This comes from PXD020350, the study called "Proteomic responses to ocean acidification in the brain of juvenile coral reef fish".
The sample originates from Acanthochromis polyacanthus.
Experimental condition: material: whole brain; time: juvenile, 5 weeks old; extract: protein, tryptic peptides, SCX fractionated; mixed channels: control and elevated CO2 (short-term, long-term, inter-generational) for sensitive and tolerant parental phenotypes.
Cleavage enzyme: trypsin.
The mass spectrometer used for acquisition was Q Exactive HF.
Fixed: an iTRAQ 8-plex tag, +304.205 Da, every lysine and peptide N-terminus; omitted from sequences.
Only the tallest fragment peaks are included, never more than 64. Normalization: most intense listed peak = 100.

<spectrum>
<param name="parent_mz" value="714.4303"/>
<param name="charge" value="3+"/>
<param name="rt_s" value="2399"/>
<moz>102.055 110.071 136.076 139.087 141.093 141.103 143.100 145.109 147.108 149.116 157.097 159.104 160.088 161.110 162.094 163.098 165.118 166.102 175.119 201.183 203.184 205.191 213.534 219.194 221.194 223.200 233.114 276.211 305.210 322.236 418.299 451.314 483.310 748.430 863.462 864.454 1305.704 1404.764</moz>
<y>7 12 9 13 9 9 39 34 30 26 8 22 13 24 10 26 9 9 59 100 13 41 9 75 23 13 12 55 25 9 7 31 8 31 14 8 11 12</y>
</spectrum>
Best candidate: KVESLLDEIAFLR, 99%
PTMs: only the fixed ones; Chemical formula: C84[13C]14H165N23[15N]2O27; Theoretical neutral mass: 2140.2717 Da; Explained intensity: 19%; Backbone bonds with an ion: 6 of 12; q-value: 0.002; Protein: Neuronal intermediate filament family member 1 (A0A3Q1FXX1); Location: 218-230; Residues whose order the peaks leave open: S4-L6, E8-L12
Peak annotations:
175.119	y1
748.430	y6
863.462	y7
1305.704	y11
1404.764	y12
483.310	b3²⁺
102.055	imm. E
305.210	tag ion